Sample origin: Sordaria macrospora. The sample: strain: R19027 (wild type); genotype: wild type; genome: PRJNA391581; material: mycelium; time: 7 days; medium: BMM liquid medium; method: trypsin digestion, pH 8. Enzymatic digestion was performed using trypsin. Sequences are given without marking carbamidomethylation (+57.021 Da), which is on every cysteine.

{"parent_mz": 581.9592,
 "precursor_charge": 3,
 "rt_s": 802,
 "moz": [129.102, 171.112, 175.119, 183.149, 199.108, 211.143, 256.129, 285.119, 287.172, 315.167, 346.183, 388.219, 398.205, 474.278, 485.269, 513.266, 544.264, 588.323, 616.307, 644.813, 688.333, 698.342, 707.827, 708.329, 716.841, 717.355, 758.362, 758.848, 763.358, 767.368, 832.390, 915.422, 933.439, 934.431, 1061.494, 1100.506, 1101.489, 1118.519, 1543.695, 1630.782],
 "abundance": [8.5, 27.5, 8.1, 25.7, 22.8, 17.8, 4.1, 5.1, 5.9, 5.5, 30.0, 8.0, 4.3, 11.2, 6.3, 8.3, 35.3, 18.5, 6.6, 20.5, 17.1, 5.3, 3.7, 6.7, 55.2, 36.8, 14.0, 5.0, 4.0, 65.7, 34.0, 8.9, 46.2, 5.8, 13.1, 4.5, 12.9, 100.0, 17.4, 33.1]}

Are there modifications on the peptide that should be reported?
Negative.

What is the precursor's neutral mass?
Neutral mass: 1742.856 Da; formula: (m/z − 1.00728) × 3.

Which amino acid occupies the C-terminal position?
Arginine, i.e. R.

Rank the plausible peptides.
LPTGSGLGQTDENKGNR
Probability: 0.99

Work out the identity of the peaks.
internal GL (171.112), y1+ (175.119), a2+ (183.149), internal PT (199.108), b2+ (211.143), internal PTG (256.129), internal GSGL (315.167), y3+ (346.183), y4+ (474.278), a6+ (485.269), b6+ (513.266), y16+++ (544.264), y5+ (588.323), y11++ (616.307), y12++ (644.813), y13++ (688.333), y14-NH3++ (708.329), y14++ (716.841), y6+ (717.355), y15-H2O++ (758.362), y15-NH3++ (758.848), y15++ (767.368), y7+ (832.390), y8-H2O+ (915.422), y8+ (933.439), y9+ (1061.494), y10-H2O+ (1100.506), y10-NH3+ (1101.489), y10+ (1118.519), y16+ (1630.782)